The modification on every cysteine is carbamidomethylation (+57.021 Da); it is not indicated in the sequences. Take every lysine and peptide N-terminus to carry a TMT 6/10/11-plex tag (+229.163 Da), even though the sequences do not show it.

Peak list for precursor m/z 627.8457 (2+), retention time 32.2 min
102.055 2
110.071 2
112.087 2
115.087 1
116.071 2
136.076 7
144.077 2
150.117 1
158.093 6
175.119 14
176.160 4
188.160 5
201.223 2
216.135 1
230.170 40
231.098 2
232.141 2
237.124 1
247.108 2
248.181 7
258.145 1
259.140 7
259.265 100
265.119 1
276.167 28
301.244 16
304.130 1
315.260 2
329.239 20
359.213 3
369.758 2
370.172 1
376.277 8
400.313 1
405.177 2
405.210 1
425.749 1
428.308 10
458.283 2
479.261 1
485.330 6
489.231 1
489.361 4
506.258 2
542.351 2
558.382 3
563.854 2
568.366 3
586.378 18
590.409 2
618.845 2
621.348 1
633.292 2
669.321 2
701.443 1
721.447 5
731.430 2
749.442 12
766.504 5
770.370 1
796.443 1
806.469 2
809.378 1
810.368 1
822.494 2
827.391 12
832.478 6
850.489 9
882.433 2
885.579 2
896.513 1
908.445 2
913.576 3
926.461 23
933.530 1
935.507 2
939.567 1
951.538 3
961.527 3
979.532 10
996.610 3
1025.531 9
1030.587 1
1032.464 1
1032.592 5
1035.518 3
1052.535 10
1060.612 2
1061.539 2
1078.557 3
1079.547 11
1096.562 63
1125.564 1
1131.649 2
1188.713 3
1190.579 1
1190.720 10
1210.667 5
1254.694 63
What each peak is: 175.12 is y1 | 276.17 is y2 | 405.21 is y3 | 506.26 is y4 | 669.32 is y5 | 770.37 is y6 | 827.39 is y7 | 926.46 is y8 | 329.24 is b1 | 428.31 is b2 | 485.33 is b3 | 586.38 is b4 | 749.44 is b5 | 850.49 is b6 | 979.53 is b7 | 158.09 is y1-NH3 | 259.14 is y2-NH3 | 489.23 is y4-NH3 | 809.38 is y7-H2O | 810.37 is y7-NH3 | 908.45 is y8-H2O | 568.37 is b4-H2O | 731.43 is b5-H2O | 832.48 is b6-H2O | 961.53 is b7-H2O | 301.24 is a1 | 400.31 is a2 | 558.38 is a4 | 721.45 is a5 | 822.49 is a6 | 951.54 is a7 | 618.85 is precursor-H2O++ | 1254.69 is precursor | 258.15 is VGT internal | 102.06 is imm E | 112.09 is imm R-NH3 | 136.08 is imm Y | 230.17 is intact tag
Candidate: VVGTYTETR [0.99]
PTMs: only the fixed ones; Formula: C52[13C]4H92N13[15N]O18; Calculated mass: 1253.6819 Da; Mass error: -4.0 ppm; Explained intensity: 52%; Bond coverage: 8 of 8; Organism: Bacillus subtilis; Observed mass: 1253.677 Da

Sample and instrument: Material from Bacillus subtilis PY79 was analysed. Recorded for this sample: strain: PY79; material: mature spores; extract: high pH reversed-phase peptide fraction; fraction: 6. Protease: trypsin. What were the spectra measured on? Orbitrap Fusion.